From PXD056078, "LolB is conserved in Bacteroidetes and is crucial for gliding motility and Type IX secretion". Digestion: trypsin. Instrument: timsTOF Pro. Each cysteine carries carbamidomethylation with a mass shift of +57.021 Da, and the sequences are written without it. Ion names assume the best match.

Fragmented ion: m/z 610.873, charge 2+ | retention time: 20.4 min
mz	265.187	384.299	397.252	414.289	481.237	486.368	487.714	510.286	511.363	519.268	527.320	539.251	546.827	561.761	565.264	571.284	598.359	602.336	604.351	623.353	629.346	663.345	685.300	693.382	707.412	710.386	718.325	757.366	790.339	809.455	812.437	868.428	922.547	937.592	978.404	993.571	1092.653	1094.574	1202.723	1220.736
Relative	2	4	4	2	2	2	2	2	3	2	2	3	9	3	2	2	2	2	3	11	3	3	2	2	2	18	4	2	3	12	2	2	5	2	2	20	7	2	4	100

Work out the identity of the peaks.
parent = 1220.736, y9 = 993.571, y6 = 710.386, y7 = 809.455, y5 = 623.353, y10++ = 546.827, y10 = 1092.653, y8 = 922.547, b5 = 511.363

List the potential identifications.
KVAIVSPELHK
Posterior probability: 99%

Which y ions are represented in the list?
y5, y6, y7, y8, y9 and y10.